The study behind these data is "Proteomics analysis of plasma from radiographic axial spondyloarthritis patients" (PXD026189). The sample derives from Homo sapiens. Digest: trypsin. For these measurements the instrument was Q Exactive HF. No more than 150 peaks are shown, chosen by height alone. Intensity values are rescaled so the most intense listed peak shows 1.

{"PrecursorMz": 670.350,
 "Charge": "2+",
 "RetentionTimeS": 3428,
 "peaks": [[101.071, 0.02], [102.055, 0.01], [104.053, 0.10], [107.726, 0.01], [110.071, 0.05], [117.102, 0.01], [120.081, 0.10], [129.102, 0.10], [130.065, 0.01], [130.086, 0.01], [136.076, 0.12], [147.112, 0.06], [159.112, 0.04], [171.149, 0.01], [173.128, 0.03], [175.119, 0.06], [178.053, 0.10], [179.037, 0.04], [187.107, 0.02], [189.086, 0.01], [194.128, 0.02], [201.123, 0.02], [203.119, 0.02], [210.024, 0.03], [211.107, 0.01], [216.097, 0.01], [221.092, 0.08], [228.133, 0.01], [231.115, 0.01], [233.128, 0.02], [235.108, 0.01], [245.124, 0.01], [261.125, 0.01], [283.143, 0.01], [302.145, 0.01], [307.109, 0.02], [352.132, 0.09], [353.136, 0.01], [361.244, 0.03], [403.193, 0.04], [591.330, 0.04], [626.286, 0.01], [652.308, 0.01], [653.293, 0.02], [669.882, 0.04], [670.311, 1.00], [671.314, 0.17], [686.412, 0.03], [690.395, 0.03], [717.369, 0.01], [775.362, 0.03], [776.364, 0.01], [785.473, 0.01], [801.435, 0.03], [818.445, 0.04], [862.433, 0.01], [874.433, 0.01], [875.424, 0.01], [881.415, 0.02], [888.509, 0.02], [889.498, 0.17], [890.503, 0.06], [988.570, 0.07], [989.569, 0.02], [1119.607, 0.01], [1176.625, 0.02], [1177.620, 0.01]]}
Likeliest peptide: YGMVAQVTQ(deam)TLK - very high
Bond coverage: 8 of 11; From protein: Apolipoprotein B-100 (APOB, P04114); Position in protein: 276-287; Taxon: Homo sapiens; Measured neutral mass: 1338.685 Da; Order taken from the database: A5-Q6, T8-Q9, T10-L11
Marked peaks: 101.07 Q immonium; 104.05 M immonium; 129.10 y1-H2O; 130.09 y1-NH3; 136.08 Y immonium; 147.11 y1; 173.13 int. VT-CO; 201.12 int. VT; 203.12 int. MV-CO; 221.09 b2; 228.13 int. QV; 231.12 int. MV; 352.13 b3; 353.14 b3 isotope; 361.24 y3; 591.33 y5; 690.40 y6; 801.44 y7-NH3; 889.50 y8; 890.50 y8 isotope; 988.57 y9; 989.57 y9 isotope; 1119.61 y10; 1176.63 y11; 1177.62 y11 isotope